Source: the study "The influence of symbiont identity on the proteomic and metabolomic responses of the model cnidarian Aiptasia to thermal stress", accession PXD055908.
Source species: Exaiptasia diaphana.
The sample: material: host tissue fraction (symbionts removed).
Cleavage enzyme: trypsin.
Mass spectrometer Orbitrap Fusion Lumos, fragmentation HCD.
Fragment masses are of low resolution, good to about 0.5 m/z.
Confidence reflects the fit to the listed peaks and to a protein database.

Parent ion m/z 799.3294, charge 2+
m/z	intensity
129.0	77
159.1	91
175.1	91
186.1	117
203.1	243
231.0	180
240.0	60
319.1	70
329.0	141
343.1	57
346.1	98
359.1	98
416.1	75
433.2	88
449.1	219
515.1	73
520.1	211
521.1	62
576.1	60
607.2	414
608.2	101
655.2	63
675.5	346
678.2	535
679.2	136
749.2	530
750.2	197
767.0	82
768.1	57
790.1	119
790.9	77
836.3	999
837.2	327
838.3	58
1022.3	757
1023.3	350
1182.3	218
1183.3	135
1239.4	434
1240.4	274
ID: TEQGC[Carbamidomethyl]WSAASAGGC[Carbamidomethyl]R (near certain, 99%)
Mods: carbamidomethylation on C5 and carbamidomethylation on C14; Molecular formula: C62H96N22O24S2; Calculated mass: 1596.6409 Da; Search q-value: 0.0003; Precursor neutral mass: 1596.644 Da
Assignments:
175.1 → y1
449.1 → y4
520.1 → y5
607.2 → y6
678.2 → y7
749.2 → y8
836.3 → y9
1022.3 → y10
1182.3 → y11
1239.4 → y12
231.0 → b2
359.1 → b3
416.1 → b4
576.1 → b5
203.1 → a2
790.1 → parent-18(2+)
159.1 → W immonium
521.1 → y5 iso1
608.2 → y6 iso1
679.2 → y7 iso1
750.2 → y8 iso1
837.2 → y9 iso1
1023.3 → y10 iso1
1183.3 → y11 iso1
1240.4 → y12 iso1